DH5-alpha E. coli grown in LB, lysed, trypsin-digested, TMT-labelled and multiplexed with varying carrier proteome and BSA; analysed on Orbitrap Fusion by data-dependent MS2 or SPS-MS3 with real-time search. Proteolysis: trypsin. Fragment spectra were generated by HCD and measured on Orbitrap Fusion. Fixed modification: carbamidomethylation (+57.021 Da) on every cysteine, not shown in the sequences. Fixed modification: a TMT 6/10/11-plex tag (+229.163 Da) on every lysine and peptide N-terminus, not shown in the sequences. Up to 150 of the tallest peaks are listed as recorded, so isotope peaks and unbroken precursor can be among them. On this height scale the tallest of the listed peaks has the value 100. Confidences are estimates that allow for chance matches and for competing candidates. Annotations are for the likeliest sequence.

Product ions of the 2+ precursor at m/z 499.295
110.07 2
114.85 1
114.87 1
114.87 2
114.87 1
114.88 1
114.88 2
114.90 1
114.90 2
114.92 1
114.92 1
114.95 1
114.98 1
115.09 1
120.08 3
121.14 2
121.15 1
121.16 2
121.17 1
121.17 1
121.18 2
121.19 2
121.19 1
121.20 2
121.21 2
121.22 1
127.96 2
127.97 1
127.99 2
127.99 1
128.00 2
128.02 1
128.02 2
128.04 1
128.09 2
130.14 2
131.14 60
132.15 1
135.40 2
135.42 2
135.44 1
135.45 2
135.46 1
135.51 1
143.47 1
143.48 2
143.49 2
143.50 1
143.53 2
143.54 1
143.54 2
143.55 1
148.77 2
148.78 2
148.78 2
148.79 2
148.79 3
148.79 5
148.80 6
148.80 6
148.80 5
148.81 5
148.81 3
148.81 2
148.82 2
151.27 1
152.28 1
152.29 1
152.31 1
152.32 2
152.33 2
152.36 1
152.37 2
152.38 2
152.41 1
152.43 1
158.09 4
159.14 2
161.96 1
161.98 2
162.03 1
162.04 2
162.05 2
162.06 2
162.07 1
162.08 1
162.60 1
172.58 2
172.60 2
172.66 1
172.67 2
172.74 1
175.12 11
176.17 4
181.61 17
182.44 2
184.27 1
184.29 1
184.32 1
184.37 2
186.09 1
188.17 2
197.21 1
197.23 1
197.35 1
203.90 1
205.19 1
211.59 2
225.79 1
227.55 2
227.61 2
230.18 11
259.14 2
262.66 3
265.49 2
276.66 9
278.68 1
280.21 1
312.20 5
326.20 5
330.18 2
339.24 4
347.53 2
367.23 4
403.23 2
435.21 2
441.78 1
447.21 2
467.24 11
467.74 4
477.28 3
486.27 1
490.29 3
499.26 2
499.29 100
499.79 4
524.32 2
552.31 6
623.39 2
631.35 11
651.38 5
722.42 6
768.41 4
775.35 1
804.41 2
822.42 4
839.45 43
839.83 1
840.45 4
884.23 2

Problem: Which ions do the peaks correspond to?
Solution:
175.12  y1
631.35  y6
367.23  b1
552.31  b3
651.38  b4
326.20  b4++
722.42  b5
158.09  y1-NH3
259.14  y2-NH3
330.18  y3-NH3
403.23  b6-H2O++
339.24  a1
524.32  a3
623.39  a4
490.29  precursor-H2O++
499.29  precursor++
110.07  immonium H
130.14  reporter
131.14  reporter
132.15  reporter isotope
499.79  precursor++ isotope

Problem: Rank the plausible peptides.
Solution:
1) HGQVATR (good)

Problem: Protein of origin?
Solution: PTS system mannose-specific EIIAB component (manX, P69799), residues 175 to 181.